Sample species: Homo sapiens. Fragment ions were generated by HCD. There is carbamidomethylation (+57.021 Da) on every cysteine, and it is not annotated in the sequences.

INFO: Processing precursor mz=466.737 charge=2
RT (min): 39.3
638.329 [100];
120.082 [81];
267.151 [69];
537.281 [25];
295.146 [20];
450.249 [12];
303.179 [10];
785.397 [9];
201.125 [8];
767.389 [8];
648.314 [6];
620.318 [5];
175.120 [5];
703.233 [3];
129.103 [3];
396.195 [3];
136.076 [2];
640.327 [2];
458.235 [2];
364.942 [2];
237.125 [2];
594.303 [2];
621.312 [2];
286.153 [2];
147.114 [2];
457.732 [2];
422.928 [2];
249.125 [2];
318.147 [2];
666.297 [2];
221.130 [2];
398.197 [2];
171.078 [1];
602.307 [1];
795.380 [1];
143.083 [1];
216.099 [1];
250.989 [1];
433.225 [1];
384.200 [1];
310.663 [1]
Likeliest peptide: FFTSFGAR - 0.99
Elemental formula: C45H61N11O11 | Theoretical neutral mass: 931.4552 Da | Backbone bonds with an ion: 6 of 7 | Observed mass: 931.459 Da | Stretches of unproven order: G6-A7
Peak identities: y1+ 175.120, y3+ 303.179, y4+ 450.249, y5+ 537.281, y6+ 638.329, y7+ 785.397, b2+ 295.146, b3+ 396.195, y3-NH3+ 286.153, y4-NH3+ 433.225, y6-H2O+ 620.318, y6-H2O++ 310.663, y7-H2O+ 767.389, y7-H2O++ 384.200, a2+ 267.151, parent-H2O++ 457.732, internal FT-CO 221.130, internal FT 249.125, immonium F 120.082